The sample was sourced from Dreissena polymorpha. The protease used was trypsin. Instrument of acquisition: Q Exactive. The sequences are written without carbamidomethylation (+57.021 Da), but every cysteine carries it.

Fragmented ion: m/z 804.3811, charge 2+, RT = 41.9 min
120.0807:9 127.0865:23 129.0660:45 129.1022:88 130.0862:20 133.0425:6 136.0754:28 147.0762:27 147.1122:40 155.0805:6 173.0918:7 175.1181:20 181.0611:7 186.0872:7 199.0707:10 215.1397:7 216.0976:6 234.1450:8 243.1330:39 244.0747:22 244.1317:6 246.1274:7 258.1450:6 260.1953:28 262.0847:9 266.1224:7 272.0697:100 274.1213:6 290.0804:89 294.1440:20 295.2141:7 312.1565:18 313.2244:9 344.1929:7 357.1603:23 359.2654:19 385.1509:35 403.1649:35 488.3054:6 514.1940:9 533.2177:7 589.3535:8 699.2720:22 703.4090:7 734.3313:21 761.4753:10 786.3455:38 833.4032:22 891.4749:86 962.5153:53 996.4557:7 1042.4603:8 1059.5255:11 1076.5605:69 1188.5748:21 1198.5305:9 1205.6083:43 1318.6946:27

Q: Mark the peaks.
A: 147.1122 is y1 +K, 260.1953 is y2 +L, 359.2654 is y3 +V, 488.3054 is y4 +E, 589.3535 is y5 +T, 703.4090 is y6 +N, 891.4749 is y8 +ST, 962.5153 is y9 +A, 1076.5605 is y10 +N, 1205.6083 is y11 +E, 1318.6946 is y12 +L, 290.0804 is b2 +EC, 403.1649 is b3 +L, 129.1022 is y1-H2O, 130.0862 is y1-NH3, 1059.5255 is y10-NH3, 1188.5748 is y11-NH3, 272.0697 is b2-H2O, 385.1509 is b3-H2O, 514.1940 is b4-H2O, 699.2720 is b6-H2O, 262.0847 is a2, 186.0872 is internal-NA, 215.1397 is internal-LE-CO, 216.0976 is internal-TN, 243.1330 is internal-LE, 246.1274 is internal-CL-CO, 274.1213 is internal-CL, 133.0425 is Imm-C(cam)

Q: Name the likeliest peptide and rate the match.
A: ECLENASTNTEVLK, probability 99%

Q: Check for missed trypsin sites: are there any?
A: Zero.

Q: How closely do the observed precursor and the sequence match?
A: Calculated m/z 804.3827 implies an error of -2.0 ppm.